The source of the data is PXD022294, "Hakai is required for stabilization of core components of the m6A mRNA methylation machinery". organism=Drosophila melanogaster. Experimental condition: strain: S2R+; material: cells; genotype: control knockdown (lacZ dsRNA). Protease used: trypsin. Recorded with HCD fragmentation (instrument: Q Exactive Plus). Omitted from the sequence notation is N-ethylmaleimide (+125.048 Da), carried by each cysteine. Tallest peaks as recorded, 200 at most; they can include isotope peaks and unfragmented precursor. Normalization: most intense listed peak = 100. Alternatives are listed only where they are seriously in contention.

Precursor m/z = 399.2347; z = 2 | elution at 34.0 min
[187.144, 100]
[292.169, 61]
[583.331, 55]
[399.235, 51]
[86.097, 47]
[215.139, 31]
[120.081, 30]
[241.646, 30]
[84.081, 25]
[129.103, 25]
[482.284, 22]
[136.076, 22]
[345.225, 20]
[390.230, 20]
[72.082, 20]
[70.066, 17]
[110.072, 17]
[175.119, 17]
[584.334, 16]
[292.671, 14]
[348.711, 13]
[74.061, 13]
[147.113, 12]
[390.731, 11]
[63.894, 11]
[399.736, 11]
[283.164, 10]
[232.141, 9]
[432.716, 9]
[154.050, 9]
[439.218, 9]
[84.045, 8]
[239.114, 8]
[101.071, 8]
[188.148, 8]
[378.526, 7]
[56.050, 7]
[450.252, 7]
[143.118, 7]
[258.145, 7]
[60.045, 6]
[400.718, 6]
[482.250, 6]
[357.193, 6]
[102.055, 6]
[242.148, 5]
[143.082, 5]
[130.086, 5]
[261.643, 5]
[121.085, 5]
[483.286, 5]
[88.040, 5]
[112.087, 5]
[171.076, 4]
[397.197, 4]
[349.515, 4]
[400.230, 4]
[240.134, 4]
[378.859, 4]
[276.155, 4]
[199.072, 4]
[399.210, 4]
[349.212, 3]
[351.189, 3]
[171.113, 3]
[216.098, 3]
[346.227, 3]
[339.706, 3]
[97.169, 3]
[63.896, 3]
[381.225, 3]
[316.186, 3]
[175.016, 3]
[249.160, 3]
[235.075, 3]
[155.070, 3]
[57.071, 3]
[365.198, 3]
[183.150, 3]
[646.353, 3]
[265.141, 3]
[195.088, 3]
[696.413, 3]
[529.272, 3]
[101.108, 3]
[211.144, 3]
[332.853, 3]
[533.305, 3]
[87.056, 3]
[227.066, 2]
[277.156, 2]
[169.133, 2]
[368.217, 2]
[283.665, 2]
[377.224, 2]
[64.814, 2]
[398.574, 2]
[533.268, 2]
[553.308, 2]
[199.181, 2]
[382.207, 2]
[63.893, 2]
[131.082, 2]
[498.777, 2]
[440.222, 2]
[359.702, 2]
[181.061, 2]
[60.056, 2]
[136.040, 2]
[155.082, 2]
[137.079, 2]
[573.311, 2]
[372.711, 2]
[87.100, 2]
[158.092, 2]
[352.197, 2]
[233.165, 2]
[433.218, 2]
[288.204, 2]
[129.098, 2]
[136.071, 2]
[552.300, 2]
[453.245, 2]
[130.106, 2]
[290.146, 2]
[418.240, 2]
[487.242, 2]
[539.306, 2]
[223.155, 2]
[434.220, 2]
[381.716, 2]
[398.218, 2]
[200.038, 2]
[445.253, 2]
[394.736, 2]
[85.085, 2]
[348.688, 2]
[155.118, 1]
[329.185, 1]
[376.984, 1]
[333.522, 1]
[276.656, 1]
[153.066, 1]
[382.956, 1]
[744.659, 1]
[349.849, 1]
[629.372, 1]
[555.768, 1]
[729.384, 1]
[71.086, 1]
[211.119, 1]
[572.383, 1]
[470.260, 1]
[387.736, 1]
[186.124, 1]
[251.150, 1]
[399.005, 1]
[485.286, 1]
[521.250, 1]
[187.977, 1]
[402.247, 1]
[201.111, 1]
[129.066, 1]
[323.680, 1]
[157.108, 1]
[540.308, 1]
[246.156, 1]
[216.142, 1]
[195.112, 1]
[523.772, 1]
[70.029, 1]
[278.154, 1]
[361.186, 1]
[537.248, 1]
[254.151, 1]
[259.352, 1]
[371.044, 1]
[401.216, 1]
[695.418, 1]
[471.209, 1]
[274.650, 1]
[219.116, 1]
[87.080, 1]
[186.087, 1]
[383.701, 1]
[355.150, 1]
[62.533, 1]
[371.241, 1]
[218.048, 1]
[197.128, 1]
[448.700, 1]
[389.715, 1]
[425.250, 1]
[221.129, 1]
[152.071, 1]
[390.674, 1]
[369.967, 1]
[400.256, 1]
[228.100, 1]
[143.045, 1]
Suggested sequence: TLTHLGR, near certain
Mods: none; Chemical formula: C34H60N12O10; Calculated monoisotopic mass: 796.4555 Da; Explained intensity: 54%; Backbone bonds with an ion: 6 of 6; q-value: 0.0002; Observed mass: 796.455 Da
Fragment annotation: 175.119 is y1 | 232.141 is y2 | 345.225 is y3 | 482.284 is y4 | 241.646 is y4^2 | 583.331 is y5 | 292.169 is y5^2 | 696.413 is y6 | 348.711 is y6^2 | 215.139 is b2 | 316.186 is b3 | 453.245 is b4 | 157.108 is y1-H2O | 158.092 is y1-NH3 | 283.164 is y5-H2O^2 | 339.706 is y6-H2O^2 | 197.128 is b2-H2O | 74.061 is a1 | 187.144 is a2 | 425.250 is a4 | 390.230 is p-H2O^2 | 399.235 is p^2 | 143.118 is int(LG-CO) | 171.113 is int(LG) | 211.119 is int(TH-CO) | 223.155 is int(HL-CO) | 239.114 is int(TH) | 251.150 is int(HL) | 352.197 is int(LTH) | 86.097 is immonium L/I | 110.072 is immonium H | 112.087 is immonium R-NH3 | 87.100 is immonium L/I iso1 | 188.148 is a2 iso1 | 216.142 is b2 iso1 | 242.148 is y4^2 iso1 | 283.665 is y5-H2O^2 iso1 | 292.671 is y5^2 iso1 | 346.227 is y3 iso1 | 349.212 is y6^2 iso1 | 390.731 is p-H2O^2 iso1 | 399.736 is p^2 iso1 | 483.286 is y4 iso1 | 584.334 is y5 iso1